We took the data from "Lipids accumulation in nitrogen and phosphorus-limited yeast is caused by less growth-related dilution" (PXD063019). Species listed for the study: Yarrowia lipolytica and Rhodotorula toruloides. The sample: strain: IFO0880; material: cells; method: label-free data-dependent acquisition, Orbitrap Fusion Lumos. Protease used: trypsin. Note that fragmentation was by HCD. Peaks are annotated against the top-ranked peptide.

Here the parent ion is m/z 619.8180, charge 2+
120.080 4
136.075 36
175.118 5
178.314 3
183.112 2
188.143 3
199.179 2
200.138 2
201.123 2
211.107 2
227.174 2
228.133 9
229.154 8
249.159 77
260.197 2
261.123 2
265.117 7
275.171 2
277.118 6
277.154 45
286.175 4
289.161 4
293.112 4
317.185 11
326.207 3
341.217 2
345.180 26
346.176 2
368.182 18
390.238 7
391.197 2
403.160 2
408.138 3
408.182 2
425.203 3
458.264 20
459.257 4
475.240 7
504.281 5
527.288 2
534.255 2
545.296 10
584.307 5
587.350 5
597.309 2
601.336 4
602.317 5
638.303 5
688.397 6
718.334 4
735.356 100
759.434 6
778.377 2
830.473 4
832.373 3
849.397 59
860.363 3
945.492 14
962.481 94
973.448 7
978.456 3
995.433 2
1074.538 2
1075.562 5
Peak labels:
y1+ +R	175.118
y2+ +N	289.161
y3+ +W	475.240
y4+ +Y	638.303
y5+ +P	735.356
y5++	368.182
y6+ +N	849.397
y6++	425.203
y7+ +L	962.481
y8+ +I	1075.562
b2+ +YI	277.154
b3+ +L	390.238
b4+ +N	504.281
b5+ +P	601.336
y5-NH3+	718.334
y6-NH3+	832.373
b5-NH3+	584.307
a2+	249.159
int. IL-CO	199.179
int. LN-CO	200.138
int. IL	227.174
int. LN	228.133
int. PY	261.123
int. ILN	341.217
imm Y	136.075
Top candidate: YILNPYWNR (99%)
PTMs: none | Molecular formula: C60H83N15O14 | Monoisotopic mass: 1237.6244 Da | Bonds covered: 8 of 8 | Precursor neutral mass: 1237.621 Da
Likely co-fragmented peptide: YEDAASALEIR/2 at m/z 619.31, with b2+ 293.112, b3+ 408.138, y6+ 688.397, y7+ 759.434, y8+ 830.473, y9+ 945.492, y10+ 1074.538